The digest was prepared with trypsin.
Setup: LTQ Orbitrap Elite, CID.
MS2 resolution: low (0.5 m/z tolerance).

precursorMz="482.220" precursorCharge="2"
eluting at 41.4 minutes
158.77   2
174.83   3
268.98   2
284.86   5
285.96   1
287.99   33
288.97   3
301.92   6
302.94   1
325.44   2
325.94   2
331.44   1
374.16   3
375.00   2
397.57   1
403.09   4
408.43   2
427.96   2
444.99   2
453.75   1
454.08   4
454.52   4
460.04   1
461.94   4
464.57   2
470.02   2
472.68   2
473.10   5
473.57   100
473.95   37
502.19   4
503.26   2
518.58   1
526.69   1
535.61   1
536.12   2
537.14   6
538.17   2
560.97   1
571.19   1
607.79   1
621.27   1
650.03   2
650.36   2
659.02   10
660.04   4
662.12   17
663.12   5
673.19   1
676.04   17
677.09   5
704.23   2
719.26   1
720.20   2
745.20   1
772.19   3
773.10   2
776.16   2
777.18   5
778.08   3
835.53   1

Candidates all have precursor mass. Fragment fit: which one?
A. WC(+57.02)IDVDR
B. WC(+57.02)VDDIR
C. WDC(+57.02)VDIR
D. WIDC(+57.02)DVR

Option C. b and y ions matched in the spectrum: 3 for A, 7 for B, 11 for C and 2 for D.

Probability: 0.99
Marked peaks: y1 +R at 174.83, y2 +I at 287.99, y3 +D at 403.09, y4 +V at 502.19, y5 +C(+57.02) at 662.12, y6 +D at 777.18, b2 +WD at 301.92, b3 +C(+57.02) at 461.94, b5 +VD at 676.04, b2-NH3 at 284.86, b5-NH3 at 659.02, parent-H2O 2+ at 473.10, parent-NH3 2+ at 473.95, y4 isotope at 503.26, b5-NH3 isotope at 660.04, y5 isotope at 663.12, b5 isotope at 677.09, y6 isotope at 778.08